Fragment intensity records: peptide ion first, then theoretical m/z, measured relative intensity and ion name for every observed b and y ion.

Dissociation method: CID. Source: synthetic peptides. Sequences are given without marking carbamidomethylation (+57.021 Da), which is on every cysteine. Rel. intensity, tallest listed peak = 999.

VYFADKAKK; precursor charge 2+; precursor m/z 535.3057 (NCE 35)
263.139	290	b2
275.208	20	y2
346.245	60	y3
404.240	559	y7²⁺
410.207	130	b3
462.253	40	b8²⁺
474.340	260	y4
481.245	50	b4
485.771	390	y8²⁺
589.367	110	y5
596.271	150	b5
660.404	330	y6
724.366	40	b6
795.404	140	b7
807.472	999	y7
923.499	350	b8
970.536	40	y8

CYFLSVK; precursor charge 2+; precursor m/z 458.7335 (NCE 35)
147.113	50	y1
246.181	50	y2
297.186	80	y5²⁺
324.101	230	b2
333.213	260	y3
446.297	200	y4
471.170	150	b3
584.254	40	b4
593.366	999	y5
671.286	20	b5
756.429	80	y6
770.354	10	b6

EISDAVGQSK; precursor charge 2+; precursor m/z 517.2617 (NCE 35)
234.145	120	y2
243.134	50	b2
362.203	40	y3
396.198	130	y8²⁺
419.225	999	y4
589.330	110	y6
615.298	50	b6
704.357	70	y7
791.389	260	y8
800.378	20	b8

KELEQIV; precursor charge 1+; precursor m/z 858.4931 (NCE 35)
258.145	40	b2
371.229	160	b3
500.271	120	b4
601.356	30	y5
628.330	130	b5
730.398	20	y6
741.414	999	b6

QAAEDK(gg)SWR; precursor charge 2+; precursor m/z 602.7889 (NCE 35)
175.119	100	y1
200.103	110	b2
271.140	90	b3
345.688	30	y4²⁺
361.198	440	y2
400.183	70	b4
403.201	70	y5²⁺
448.230	909	y3
467.723	200	y6²⁺
503.241	819	y7²⁺
515.210	310	b5
538.760	470	y8²⁺
690.368	999	y4
757.348	100	b6
805.395	709	y5
844.380	90	b7
934.438	340	y6
1005.475	589	y7
1030.459	70	b8
1076.512	70	y8

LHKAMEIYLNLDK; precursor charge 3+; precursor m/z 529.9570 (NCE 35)
225.645	20	b4²⁺
251.150	170	b2
262.140	40	y2
291.165	20	b5²⁺
301.679	30	y5²⁺
355.686	100	b6²⁺
375.224	90	y3
379.245	20	b3
383.211	170	y6²⁺
412.228	599	b7²⁺
439.753	100	y7²⁺
450.282	50	b4
489.267	370	y4
493.760	410	b8²⁺
504.274	30	y8²⁺
550.302	140	b9²⁺
569.794	10	y9²⁺
581.323	70	b5
602.351	679	y5
605.313	20	y10²⁺
607.324	60	b10²⁺
663.866	70	b11²⁺
669.360	460	y11²⁺
710.365	220	b6
721.379	200	b12²⁺
737.890	350	y12²⁺
765.414	999	y6
823.449	190	b7
878.498	140	y7
986.513	40	b8
1007.541	10	y8